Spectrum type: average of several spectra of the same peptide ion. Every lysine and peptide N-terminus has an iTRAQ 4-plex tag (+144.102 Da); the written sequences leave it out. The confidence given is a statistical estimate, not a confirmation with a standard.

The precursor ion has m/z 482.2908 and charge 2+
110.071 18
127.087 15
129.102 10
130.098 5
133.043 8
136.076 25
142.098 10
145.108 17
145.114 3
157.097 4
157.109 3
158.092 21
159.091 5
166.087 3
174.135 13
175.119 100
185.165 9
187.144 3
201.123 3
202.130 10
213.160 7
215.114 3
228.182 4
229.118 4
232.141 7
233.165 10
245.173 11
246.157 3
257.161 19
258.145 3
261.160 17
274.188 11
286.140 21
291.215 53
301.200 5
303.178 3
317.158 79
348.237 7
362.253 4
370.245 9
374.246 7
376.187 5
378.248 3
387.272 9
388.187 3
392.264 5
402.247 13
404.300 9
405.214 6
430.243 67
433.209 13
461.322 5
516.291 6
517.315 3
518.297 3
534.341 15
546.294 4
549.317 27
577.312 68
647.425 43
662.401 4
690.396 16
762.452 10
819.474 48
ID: GDIFLVR
Assignment confidence: 99%
Formula: C42[13C]3H74N11[15N]O11
Cleavages seen: 6 of 6
Fragment assignments: 145.108 = tag ion; 157.109 = y1-H2O; 158.092 = y1-NH3; 174.135 = a1; 175.119 = y1; 185.165 = int(LV-CO); 201.123 = int(DI-CO); 202.130 = b1; 213.160 = int(LV); 229.118 = int(DI); 233.165 = int(IF-CO); 257.161 = y2-NH3; 261.160 = int(IF); 274.188 = y2; 317.158 = b2; 370.245 = y3-NH3; 374.246 = int(IFL); 376.187 = int(DIF); 387.272 = y3; 402.247 = a3; 430.243 = b3; 517.315 = y4-NH3; 534.341 = y4; 549.317 = a4; 577.312 = b4; 647.425 = y5; 662.401 = a5; 690.396 = b5; 762.452 = y6

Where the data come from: The specimen is from Plasmodium falciparum. Peptides were fragmented with HCD.